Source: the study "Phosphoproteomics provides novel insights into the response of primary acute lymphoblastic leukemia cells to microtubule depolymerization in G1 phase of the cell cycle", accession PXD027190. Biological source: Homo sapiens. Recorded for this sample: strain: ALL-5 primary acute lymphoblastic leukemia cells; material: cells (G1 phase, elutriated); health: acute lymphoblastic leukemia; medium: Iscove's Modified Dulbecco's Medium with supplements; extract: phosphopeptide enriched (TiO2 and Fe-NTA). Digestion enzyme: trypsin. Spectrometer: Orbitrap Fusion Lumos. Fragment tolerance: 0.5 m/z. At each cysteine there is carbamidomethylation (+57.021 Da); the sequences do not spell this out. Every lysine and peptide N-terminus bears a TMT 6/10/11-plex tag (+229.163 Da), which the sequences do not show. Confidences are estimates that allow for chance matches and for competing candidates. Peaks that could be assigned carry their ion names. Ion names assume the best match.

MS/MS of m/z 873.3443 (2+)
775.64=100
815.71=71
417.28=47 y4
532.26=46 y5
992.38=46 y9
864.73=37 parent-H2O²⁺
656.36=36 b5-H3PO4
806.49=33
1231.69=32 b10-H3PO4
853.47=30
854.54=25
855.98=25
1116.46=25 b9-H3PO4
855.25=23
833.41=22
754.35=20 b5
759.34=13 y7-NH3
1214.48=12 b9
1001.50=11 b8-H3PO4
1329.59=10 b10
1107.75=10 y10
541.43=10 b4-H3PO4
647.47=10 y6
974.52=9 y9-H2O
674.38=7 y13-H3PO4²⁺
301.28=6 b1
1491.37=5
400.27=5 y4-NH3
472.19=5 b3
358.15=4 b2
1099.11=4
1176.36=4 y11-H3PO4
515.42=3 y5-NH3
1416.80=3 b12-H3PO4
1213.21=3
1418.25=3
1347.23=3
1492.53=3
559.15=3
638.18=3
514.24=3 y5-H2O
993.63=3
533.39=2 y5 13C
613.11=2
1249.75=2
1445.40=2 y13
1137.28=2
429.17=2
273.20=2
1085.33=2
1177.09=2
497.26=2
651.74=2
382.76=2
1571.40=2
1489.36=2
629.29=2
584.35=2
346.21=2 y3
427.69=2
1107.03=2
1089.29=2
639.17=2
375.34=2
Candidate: AGNS[+79.9663]DSEEDDANGR (prob. 95%)
PTMs: phosphorylation on S4
Elemental formula: C60[13C]4H102N20[15N]O34P
Mass error: +0.0 ppm
Bond coverage: 9 of 13